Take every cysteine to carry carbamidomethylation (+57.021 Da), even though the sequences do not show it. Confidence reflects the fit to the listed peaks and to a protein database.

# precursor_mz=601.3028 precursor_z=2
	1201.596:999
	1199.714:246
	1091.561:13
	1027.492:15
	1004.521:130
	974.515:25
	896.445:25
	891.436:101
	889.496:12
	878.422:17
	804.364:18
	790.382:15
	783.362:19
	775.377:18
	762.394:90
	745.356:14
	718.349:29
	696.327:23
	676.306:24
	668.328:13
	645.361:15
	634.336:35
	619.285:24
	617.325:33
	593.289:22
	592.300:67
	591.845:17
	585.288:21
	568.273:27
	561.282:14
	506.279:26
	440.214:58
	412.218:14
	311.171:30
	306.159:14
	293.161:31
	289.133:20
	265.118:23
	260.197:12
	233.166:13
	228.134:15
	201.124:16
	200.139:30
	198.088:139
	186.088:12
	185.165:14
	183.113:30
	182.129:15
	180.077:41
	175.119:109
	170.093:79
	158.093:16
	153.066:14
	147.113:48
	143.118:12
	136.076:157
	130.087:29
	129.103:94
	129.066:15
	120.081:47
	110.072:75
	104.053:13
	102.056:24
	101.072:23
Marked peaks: 175.119 [y1 +R], 306.159 [y2 +M], 506.279 [y4 +SL], 634.336 [y5 +Q], 762.394 [y6 +Q], 891.436 [y7 +E], 1004.521 [y8 +L], 198.088 [b2 +QS(-h2o)], 311.171 [b3 +L], 440.214 [b4 +E], 568.273 [b5 +Q], 696.327 [b6 +Q], 783.362 [b7 +S], 896.445 [b8 +L], 1027.492 [b9 +M], 158.093 [y1-NH3], 289.133 [y2-NH3], 180.077 [b2-H2O], 293.161 [b3-H2O], 101.072 [a1], 170.093 [a2], 412.218 [a4], 592.300 [prec-H2O 2+], 1201.596 [prec], 102.056 [immonium E], 104.053 [immonium M]
Potential peptides:
#1 QS(-h2o)LEQQSLMR, 90%
PTMs: dehydration on S2 | Chemical formula: C49H84N16O17S | Intensity explained: 63% | Cleavages seen: 8 of 9 | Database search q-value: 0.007 | Protein: Sodium stibogluconate resistance protein (Tb07.27E10.660, Q57ZF5) | Species: Trypanosoma brucei | Measured neutral mass: 1200.591 Da

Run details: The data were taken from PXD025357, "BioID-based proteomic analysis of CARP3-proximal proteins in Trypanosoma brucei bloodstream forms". The analysed material came from Trypanosoma brucei. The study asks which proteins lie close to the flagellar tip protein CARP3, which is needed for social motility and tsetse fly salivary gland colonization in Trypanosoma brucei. Sample details: material: cells; time: bloodstream form. Peptides were generated by digestion with trypsin. The spectra were recorded on Q Exactive. Charge deconvolution was applied to those fragments whose charge was readable.